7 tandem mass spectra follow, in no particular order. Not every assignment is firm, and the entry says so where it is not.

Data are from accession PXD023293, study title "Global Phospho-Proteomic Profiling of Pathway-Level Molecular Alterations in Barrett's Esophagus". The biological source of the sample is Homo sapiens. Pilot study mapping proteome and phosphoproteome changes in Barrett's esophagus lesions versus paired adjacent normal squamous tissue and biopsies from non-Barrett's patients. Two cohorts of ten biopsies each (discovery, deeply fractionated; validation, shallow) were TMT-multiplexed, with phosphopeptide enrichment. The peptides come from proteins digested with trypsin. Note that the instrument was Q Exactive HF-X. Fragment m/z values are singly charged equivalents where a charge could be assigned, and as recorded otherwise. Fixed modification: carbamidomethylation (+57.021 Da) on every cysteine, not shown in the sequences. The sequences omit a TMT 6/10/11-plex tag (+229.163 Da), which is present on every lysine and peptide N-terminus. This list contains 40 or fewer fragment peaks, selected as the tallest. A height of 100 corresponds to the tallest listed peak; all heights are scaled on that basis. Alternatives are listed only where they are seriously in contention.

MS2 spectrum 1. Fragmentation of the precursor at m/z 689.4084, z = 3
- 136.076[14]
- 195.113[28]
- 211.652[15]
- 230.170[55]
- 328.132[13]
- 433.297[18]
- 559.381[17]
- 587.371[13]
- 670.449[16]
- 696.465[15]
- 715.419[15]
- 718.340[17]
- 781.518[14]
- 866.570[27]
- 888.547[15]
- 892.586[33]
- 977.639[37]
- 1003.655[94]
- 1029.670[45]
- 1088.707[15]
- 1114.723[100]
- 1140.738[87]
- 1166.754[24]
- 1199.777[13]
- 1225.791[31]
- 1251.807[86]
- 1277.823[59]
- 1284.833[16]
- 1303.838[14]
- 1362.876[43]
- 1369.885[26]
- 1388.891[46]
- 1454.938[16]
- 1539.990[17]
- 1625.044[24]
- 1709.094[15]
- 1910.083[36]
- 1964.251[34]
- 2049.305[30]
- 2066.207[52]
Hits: {"GSLLDFLKEGDGK": "low, 60%", "anything else": "low, 40%"}
What each peak is:
- 136.076[14] [unknown]
- 195.113[28] [unknown]
- 211.652[15] [unknown]
- 230.170[55] [intact tag]
- 328.132[13] [unknown]
- 433.297[18] [y2]
- 559.381[17] [unknown]
- 587.371[13] [unknown]
- 670.449[16] [unknown]
- 696.465[15] [unknown]
- 715.419[15] [b5]
- 718.340[17] [unknown]
- 781.518[14] [unknown]
- 866.570[27] [unknown]
- 888.547[15] [unknown]
- 892.586[33] [unknown]
- 977.639[37] [unknown]
- 1003.655[94] [unknown]
- 1029.670[45] [unknown]
- 1088.707[15] [unknown]
- 1114.723[100] [unknown]
- 1140.738[87] [unknown]
- 1166.754[24] [unknown]
- 1199.777[13] [unknown]
- 1225.791[31] [unknown]
- 1251.807[86] [unknown]
- 1277.823[59] [unknown]
- 1284.833[16] [unknown]
- 1303.838[14] [unknown]
- 1362.876[43] [unknown]
- 1369.885[26] [unknown]
- 1388.891[46] [unknown]
- 1454.938[16] [unknown]
- 1539.990[17] [unknown]
- 1625.044[24] [unknown]
- 1709.094[15] [unknown]
- 1910.083[36] [unknown]
- 1964.251[34] [unknown]
- 2049.305[30] [unknown]
- 2066.207[52] [precursor]

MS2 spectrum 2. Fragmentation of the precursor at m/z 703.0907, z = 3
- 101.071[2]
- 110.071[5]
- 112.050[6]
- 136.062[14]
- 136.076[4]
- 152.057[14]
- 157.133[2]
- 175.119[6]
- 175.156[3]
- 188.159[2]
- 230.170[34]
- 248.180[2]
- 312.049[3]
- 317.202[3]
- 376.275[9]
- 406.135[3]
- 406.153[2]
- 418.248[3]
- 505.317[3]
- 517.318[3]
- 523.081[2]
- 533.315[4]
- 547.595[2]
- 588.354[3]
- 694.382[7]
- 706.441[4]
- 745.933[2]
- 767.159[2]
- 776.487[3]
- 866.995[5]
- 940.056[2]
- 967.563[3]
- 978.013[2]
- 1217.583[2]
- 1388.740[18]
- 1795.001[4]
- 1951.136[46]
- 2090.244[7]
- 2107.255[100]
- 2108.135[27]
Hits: {"STVADTSIQKLEK": "high, 90%"}
Mods: only the fixed ones | Cleavages seen: 6 of 12 | Species: Homo sapiens
What each peak is:
- 101.071[2] [immonium Q]
- 110.071[5] [unknown]
- 112.050[6] [unknown]
- 136.062[14] [unknown]
- 136.076[4] [unknown]
- 152.057[14] [unknown]
- 157.133[2] [unknown]
- 175.119[6] [unknown]
- 175.156[3] [unknown]
- 188.159[2] [unknown]
- 230.170[34] [intact tag]
- 248.180[2] [unknown]
- 312.049[3] [unknown]
- 317.202[3] [b1]
- 376.275[9] [y1]
- 406.135[3] [unknown]
- 406.153[2] [unknown]
- 418.248[3] [b2]
- 505.317[3] [y2]
- 517.318[3] [b3]
- 523.081[2] [unknown]
- 533.315[4] [unknown]
- 547.595[2] [unknown]
- 588.354[3] [b4]
- 694.382[7] [unknown]
- 706.441[4] [unknown]
- 745.933[2] [unknown]
- 767.159[2] [unknown]
- 776.487[3] [unknown]
- 866.995[5] [unknown]
- 940.056[2] [unknown]
- 967.563[3] [unknown]
- 978.013[2] [unknown]
- 1217.583[2] [unknown]
- 1388.740[18] [unknown]
- 1795.001[4] [unknown]
- 1951.136[46] [unknown]
- 2090.244[7] [unknown]
- 2107.255[100] [precursor]
- 2108.135[27] [unknown]

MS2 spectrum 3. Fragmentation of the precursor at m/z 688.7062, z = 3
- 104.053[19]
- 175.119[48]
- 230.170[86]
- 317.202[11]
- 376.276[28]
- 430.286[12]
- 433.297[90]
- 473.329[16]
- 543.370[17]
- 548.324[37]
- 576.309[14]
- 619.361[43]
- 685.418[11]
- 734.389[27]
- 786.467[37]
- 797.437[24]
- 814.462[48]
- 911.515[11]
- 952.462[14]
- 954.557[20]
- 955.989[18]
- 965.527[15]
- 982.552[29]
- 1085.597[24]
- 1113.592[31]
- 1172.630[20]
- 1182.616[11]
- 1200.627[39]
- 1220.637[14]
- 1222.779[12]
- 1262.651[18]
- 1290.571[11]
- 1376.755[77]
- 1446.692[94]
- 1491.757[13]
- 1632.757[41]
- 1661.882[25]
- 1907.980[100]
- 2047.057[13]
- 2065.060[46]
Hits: {"SLIMEENKEEVER": "high, 90%"}
Mods: only the fixed ones | Cleavages seen: 5 of 12 | Species: Homo sapiens
What each peak is:
- 104.053[19] [immonium M]
- 175.119[48] [y1]
- 230.170[86] [intact tag]
- 317.202[11] [b1]
- 376.276[28] [unknown]
- 430.286[12] [b2]
- 433.297[90] [unknown]
- 473.329[16] [unknown]
- 543.370[17] [b3]
- 548.324[37] [unknown]
- 576.309[14] [unknown]
- 619.361[43] [unknown]
- 685.418[11] [unknown]
- 734.389[27] [unknown]
- 786.467[37] [unknown]
- 797.437[24] [unknown]
- 814.462[48] [unknown]
- 911.515[11] [unknown]
- 952.462[14] [unknown]
- 954.557[20] [unknown]
- 955.989[18] [unknown]
- 965.527[15] [unknown]
- 982.552[29] [unknown]
- 1085.597[24] [unknown]
- 1113.592[31] [unknown]
- 1172.630[20] [unknown]
- 1182.616[11] [unknown]
- 1200.627[39] [unknown]
- 1220.637[14] [unknown]
- 1222.779[12] [unknown]
- 1262.651[18] [unknown]
- 1290.571[11] [unknown]
- 1376.755[77] [unknown]
- 1446.692[94] [unknown]
- 1491.757[13] [unknown]
- 1632.757[41] [unknown]
- 1661.882[25] [b10]
- 1907.980[100] [unknown]
- 2047.057[13] [unknown]
- 2065.060[46] [unknown]

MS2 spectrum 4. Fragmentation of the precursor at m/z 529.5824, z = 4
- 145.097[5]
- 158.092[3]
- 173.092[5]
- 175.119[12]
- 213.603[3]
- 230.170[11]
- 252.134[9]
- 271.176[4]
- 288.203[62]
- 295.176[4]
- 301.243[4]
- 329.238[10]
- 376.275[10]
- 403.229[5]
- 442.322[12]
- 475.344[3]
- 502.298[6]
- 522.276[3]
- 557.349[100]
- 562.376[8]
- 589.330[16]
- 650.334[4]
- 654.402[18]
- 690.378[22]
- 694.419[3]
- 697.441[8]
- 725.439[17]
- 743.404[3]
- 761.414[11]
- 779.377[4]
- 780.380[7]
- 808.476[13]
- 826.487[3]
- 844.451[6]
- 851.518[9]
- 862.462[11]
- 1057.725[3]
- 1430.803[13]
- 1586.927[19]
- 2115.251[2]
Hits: {"GQIVAILQNKDTK": "low, 60%", "anything else": "low, 40%"}
What each peak is:
- 145.097[5] [unknown]
- 158.092[3] [unknown]
- 173.092[5] [unknown]
- 175.119[12] [unknown]
- 213.603[3] [unknown]
- 230.170[11] [intact tag]
- 252.134[9] [unknown]
- 271.176[4] [unknown]
- 288.203[62] [unknown]
- 295.176[4] [unknown]
- 301.243[4] [unknown]
- 329.238[10] [unknown]
- 376.275[10] [y1]
- 403.229[5] [unknown]
- 442.322[12] [unknown]
- 475.344[3] [unknown]
- 502.298[6] [unknown]
- 522.276[3] [unknown]
- 557.349[100] [unknown]
- 562.376[8] [unknown]
- 589.330[16] [unknown]
- 650.334[4] [unknown]
- 654.402[18] [unknown]
- 690.378[22] [unknown]
- 694.419[3] [unknown]
- 697.441[8] [unknown]
- 725.439[17] [unknown]
- 743.404[3] [unknown]
- 761.414[11] [unknown]
- 779.377[4] [unknown]
- 780.380[7] [unknown]
- 808.476[13] [unknown]
- 826.487[3] [unknown]
- 844.451[6] [unknown]
- 851.518[9] [unknown]
- 862.462[11] [unknown]
- 1057.725[3] [unknown]
- 1430.803[13] [unknown]
- 1586.927[19] [unknown]
- 2115.251[2] [unknown]

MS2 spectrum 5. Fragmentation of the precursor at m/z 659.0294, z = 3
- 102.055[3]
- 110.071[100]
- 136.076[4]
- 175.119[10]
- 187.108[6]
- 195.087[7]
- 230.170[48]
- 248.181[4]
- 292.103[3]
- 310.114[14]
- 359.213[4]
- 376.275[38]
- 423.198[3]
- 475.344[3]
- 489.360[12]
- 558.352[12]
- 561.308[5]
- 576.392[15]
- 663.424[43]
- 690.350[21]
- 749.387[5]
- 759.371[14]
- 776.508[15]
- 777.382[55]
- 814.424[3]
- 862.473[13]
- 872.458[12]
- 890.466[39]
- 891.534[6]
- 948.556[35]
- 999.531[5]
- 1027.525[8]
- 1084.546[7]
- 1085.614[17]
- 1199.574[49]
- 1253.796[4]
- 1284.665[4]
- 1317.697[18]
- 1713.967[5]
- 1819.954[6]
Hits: {"ETTESLHGDISSLK": "very high, 99%"}
Mods: only the fixed ones | Cleavages seen: 12 of 13 | Species: Homo sapiens
What each peak is:
- 102.055[3] [immonium E]
- 110.071[100] [immonium H]
- 136.076[4] [unknown]
- 175.119[10] [unknown]
- 187.108[6] [unknown]
- 195.087[7] [HG internal]
- 230.170[48] [intact tag]
- 248.181[4] [unknown]
- 292.103[3] [unknown]
- 310.114[14] [HGD internal]
- 359.213[4] [b1]
- 376.275[38] [y1]
- 423.198[3] [LHGD internal]
- 475.344[3] [unknown]
- 489.360[12] [y2]
- 558.352[12] [unknown]
- 561.308[5] [b3]
- 576.392[15] [y3]
- 663.424[43] [y4]
- 690.350[21] [b4]
- 749.387[5] [a5]
- 759.371[14] [b5-H2O]
- 776.508[15] [y5]
- 777.382[55] [b5]
- 814.424[3] [unknown]
- 862.473[13] [a6]
- 872.458[12] [b6-H2O]
- 890.466[39] [b6]
- 891.534[6] [y6]
- 948.556[35] [y7]
- 999.531[5] [a7]
- 1027.525[8] [b7]
- 1084.546[7] [b8]
- 1085.614[17] [y8]
- 1199.574[49] [b9]
- 1253.796[4] [unknown]
- 1284.665[4] [unknown]
- 1317.697[18] [unknown]
- 1713.967[5] [unknown]
- 1819.954[6] [unknown]

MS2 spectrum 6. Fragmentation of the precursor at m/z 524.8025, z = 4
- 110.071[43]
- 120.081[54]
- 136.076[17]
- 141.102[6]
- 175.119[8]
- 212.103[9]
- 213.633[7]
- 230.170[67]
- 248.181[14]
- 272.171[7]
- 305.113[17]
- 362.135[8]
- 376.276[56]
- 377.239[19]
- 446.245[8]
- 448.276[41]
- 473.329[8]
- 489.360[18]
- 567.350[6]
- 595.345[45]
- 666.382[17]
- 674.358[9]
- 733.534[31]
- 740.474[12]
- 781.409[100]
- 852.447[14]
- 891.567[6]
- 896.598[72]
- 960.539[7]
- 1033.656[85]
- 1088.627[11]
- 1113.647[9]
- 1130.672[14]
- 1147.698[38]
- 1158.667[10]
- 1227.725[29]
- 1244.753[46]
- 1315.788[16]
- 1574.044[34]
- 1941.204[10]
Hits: {"FAFADAPNHYKK": "very high, 99%"}
Mods: only the fixed ones | Cleavages seen: 11 of 11 | Species: Homo sapiens
What each peak is:
- 110.071[43] [immonium H]
- 120.081[54] [immonium F]
- 136.076[17] [immonium Y]
- 141.102[6] [unknown]
- 175.119[8] [unknown]
- 212.103[9] [PN internal]
- 213.633[7] [unknown]
- 230.170[67] [intact tag]
- 248.181[14] [unknown]
- 272.171[7] [unknown]
- 305.113[17] [unknown]
- 362.135[8] [unknown]
- 376.276[56] [y1]
- 377.239[19] [b1]
- 446.245[8] [unknown]
- 448.276[41] [b2]
- 473.329[8] [unknown]
- 489.360[18] [unknown]
- 567.350[6] [a3]
- 595.345[45] [b3]
- 666.382[17] [b4]
- 674.358[9] [unknown]
- 733.534[31] [y2]
- 740.474[12] [unknown]
- 781.409[100] [b5]
- 852.447[14] [b6]
- 891.567[6] [unknown]
- 896.598[72] [y3]
- 960.539[7] [unknown]
- 1033.656[85] [y4]
- 1088.627[11] [unknown]
- 1113.647[9] [unknown]
- 1130.672[14] [y5-NH3]
- 1147.698[38] [y5]
- 1158.667[10] [unknown]
- 1227.725[29] [y6-NH3]
- 1244.753[46] [y6]
- 1315.788[16] [y7]
- 1574.044[34] [unknown]
- 1941.204[10] [unknown]

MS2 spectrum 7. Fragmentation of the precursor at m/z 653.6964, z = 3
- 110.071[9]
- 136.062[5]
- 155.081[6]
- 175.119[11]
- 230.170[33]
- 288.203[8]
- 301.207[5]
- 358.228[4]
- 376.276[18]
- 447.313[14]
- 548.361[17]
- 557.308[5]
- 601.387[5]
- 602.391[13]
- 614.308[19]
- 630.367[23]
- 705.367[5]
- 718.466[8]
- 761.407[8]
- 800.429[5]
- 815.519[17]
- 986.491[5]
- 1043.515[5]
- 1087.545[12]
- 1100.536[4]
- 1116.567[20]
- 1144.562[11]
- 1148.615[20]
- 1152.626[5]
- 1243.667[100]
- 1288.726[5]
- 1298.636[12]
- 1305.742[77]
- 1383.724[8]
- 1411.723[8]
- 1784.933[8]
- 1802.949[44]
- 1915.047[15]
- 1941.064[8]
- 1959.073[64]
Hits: {"MGRPEGEGTPGLTAK": "very high, 99%"}
Mods: only the fixed ones | Cleavages seen: 9 of 14 | Species: Homo sapiens
What each peak is:
- 110.071[9] [unknown]
- 136.062[5] [unknown]
- 155.081[6] [unknown]
- 175.119[11] [unknown]
- 230.170[33] [intact tag]
- 288.203[8] [unknown]
- 301.207[5] [unknown]
- 358.228[4] [unknown]
- 376.276[18] [y1]
- 447.313[14] [y2]
- 548.361[17] [y3]
- 557.308[5] [b3-NH3]
- 601.387[5] [unknown]
- 602.391[13] [unknown]
- 614.308[19] [unknown]
- 630.367[23] [unknown]
- 705.367[5] [unknown]
- 718.466[8] [y5]
- 761.407[8] [unknown]
- 800.429[5] [b5]
- 815.519[17] [y6]
- 986.491[5] [b7]
- 1043.515[5] [b8]
- 1087.545[12] [unknown]
- 1100.536[4] [unknown]
- 1116.567[20] [a9]
- 1144.562[11] [b9]
- 1148.615[20] [unknown]
- 1152.626[5] [unknown]
- 1243.667[100] [unknown]
- 1288.726[5] [unknown]
- 1298.636[12] [b11]
- 1305.742[77] [unknown]
- 1383.724[8] [a12]
- 1411.723[8] [b12]
- 1784.933[8] [unknown]
- 1802.949[44] [unknown]
- 1915.047[15] [unknown]
- 1941.064[8] [unknown]
- 1959.073[64] [precursor]